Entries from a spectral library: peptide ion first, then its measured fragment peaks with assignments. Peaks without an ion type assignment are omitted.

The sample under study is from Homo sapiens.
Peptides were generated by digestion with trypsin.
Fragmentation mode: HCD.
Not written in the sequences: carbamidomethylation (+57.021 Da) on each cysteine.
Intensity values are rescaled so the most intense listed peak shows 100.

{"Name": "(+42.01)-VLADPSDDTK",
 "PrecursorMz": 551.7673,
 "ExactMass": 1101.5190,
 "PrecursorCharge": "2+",
 "x": [114.092, 129.102, 130.086, 142.086, 147.112, 157.098, 157.134, 185.092, 185.129, 213.086, 217.081, 230.150, 248.160, 255.170, 282.107, 300.119, 300.156, 326.206, 331.653, 363.187, 415.145, 478.216, 516.194, 547.235, 565.243, 644.289, 662.299, 759.308, 777.326, 848.361],
 "height": [19, 13, 2, 7, 9, 2, 23, 8, 22, 1, 3, 2, 23, 53, 2, 6, 21, 3, 3, 12, 27, 5, 6, 2, 11, 12, 100, 3, 16, 18],
 "annotation": ["a1", "y1-18", "y1-17", "b1", "y1", "PS-28 internal", "LA-28 internal", "PS internal", "LA internal", "DP internal", "DT internal", "y2-18", "y2", "b2", "DPS-18 internal", "DPS internal", "LAD internal", "b3", "y6^2", "y3", "DPSD internal", "y4", "PSDDT internal", "y5-18", "y5", "y6-18", "y6", "y7-18", "y7", "y8"]}
Conf.: 99%

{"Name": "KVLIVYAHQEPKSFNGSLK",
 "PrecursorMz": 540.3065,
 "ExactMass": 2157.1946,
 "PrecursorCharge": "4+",
 "x": [110.072, 120.081, 129.102, 130.086, 136.076, 147.113, 211.144, 260.197, 324.227, 326.244, 372.166, 404.249, 454.337, 471.233, 489.270, 518.295, 544.795, 553.409, 568.962, 609.314, 644.350, 665.360, 677.358, 686.358, 721.874, 752.392, 803.406, 852.934, 977.544, 1106.593],
 "height": [16, 16, 100, 11, 20, 12, 11, 4, 4, 5, 5, 5, 5, 4, 19, 11, 4, 5, 5, 5, 4, 4, 4, 26, 13, 25, 17, 17, 17, 4],
 "annotation": ["immonium H", "immonium F", "y1-18", "y1-17", "immonium Y", "y1", "b2-17", "y2", "b3-17", "VLI internal", "YAH internal", "y4", "b4", "VYAH internal", "y9^2", "y5", "y10-18^2", "b5", "y15^3", "y11-17^2", "y17^3", "y6", "y12-18^2", "y12^2", "y13^2", "y7", "y14^2", "y15^2", "y9", "y10"]}
Conf.: 99%

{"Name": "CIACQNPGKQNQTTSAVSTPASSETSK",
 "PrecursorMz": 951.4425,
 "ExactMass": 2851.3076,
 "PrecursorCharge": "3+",
 "x": [129.102, 133.043, 232.074, 234.144, 243.108, 246.126, 274.121, 283.176, 289.096, 335.192, 345.158, 360.133, 403.139, 403.697, 474.176, 505.189, 525.278, 551.266, 633.247, 638.298, 653.336, 691.798, 700.312, 730.263, 742.326, 747.289, 750.836, 788.377, 792.354, 792.853, 806.387, 835.869, 836.370, 871.389, 880.394, 907.435, 921.420, 976.457, 994.466, 1045.007, 1053.517, 1093.535, 1110.541, 1157.519, 1164.572, 1251.604, 1254.586, 1290.101, 1352.651, 1453.699],
 "height": [8, 9, 5, 5, 11, 69, 41, 12, 6, 8, 32, 5, 11, 5, 10, 10, 5, 7, 12, 10, 11, 5, 12, 11, 9, 31, 9, 5, 8, 9, 100, 6, 9, 11, 6, 35, 5, 5, 96, 6, 23, 50, 6, 6, 20, 24, 5, 8, 17, 8],
 "annotation": ["y1-18", "a1", "AC internal", "y2", "QN internal", "a2", "b2", "PGK internal", "CQ internal", "y3", "b3", "ACQ internal", "CQN internal", "y8^2", "ACQN internal", "b4", "PGKQN internal", "y5", "b5", "y6", "PGKQNQ internal", "b12-17^2", "b12^2", "b6-17", "b13-17^2", "b6", "b13^2", "y8-18", "b14-18^2", "b14-17^2", "y8", "b15-18^2", "b15-17^2", "b16-18^2", "b16^2", "y9", "b17-17^2", "y10-18", "y10", "y21-17^2", "y21^2", "y11", "y22^2", "b10", "y12", "y13", "y24^2", "y25^2", "y14", "y15"]}
Conf.: 99%

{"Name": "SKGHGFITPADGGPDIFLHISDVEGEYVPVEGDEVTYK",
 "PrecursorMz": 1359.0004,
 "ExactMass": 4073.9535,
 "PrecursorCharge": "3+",
 "x": [130.086, 136.076, 195.088, 223.156, 251.151, 252.110, 310.176, 326.171, 382.220, 410.214, 411.223, 467.237, 498.218, 510.291, 614.304, 627.262, 639.334, 699.394, 709.375, 727.386, 810.427, 811.376, 828.437, 905.964, 940.424, 974.492, 974.990, 1111.552, 1136.544, 1235.614, 1398.686, 1399.678, 1584.735, 1713.786],
 "height": [7, 10, 8, 9, 12, 7, 28, 7, 18, 35, 45, 8, 19, 17, 23, 21, 22, 10, 13, 35, 24, 25, 37, 8, 15, 11, 20, 19, 100, 13, 12, 19, 16, 7],
 "annotation": ["y1-17", "immonium Y", "GH internal", "LH-28 internal", "LH internal", "GHG internal", "y2", "PDI internal", "a4", "b4", "y3", "b5", "PVEGD internal", "y4", "b6", "PVEGDE internal", "y5", "a7", "b7-18", "b7", "b8-18", "y7", "b8", "b18^2", "y8", "b19^2", "b19^2+i", "b11", "y10", "y11", "y12", "y12+i", "y14", "y15"]}
Conf.: 90%

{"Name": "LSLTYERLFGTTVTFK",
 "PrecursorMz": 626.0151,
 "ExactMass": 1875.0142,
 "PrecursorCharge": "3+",
 "x": [120.081, 129.103, 130.087, 136.076, 147.113, 173.129, 183.113, 201.124, 277.156, 294.182, 296.197, 395.230, 560.303, 731.388, 731.890, 753.416, 781.915, 782.423, 838.458, 863.466, 872.965, 881.976],
 "height": [49, 48, 14, 40, 16, 100, 10, 85, 69, 14, 15, 31, 12, 27, 42, 50, 67, 75, 60, 11, 11, 54],
 "annotation": ["immonium F", "y1-18", "y1-17", "immonium Y", "y1", "a2", "b2-18", "b2", "y2-17", "y2", "b3-18", "y3", "b5-18", "y12^2", "y12^2+i", "y7", "y13^2", "y13^2+i", "y14^2", "b7", "y15-18^2", "y15^2"]}
Conf.: 99%